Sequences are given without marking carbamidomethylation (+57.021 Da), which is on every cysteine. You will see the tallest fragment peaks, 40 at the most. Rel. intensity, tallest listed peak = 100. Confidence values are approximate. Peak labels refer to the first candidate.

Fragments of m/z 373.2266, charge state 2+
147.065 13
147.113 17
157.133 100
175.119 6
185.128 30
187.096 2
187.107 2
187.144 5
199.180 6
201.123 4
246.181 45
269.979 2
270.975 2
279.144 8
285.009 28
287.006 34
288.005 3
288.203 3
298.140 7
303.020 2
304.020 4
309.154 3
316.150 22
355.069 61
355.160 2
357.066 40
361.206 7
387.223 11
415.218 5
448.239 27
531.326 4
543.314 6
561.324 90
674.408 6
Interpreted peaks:
y1 147.113
y2 246.181
y3 361.206
y4 448.239
y5 561.324
y6 674.408
b2 185.128
y5-H2O 543.314
a2 157.133
int. LS 201.123
int. LSD-H2O 298.140
int. LSD 316.150
int. LSDV 415.218
Shortlist:
#1 ALLSDVK [50%]
#2 AIISDVK [50%]
The sequence fits with Ile and with Leu.
Precursor neutral mass: 744.439 Da

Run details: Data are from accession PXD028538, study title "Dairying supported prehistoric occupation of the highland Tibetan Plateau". Recorded for this sample: extract: SP3 protein extraction, tryptic peptides. Proteins were subjected to digestion with trypsin. Measured on Q Exactive.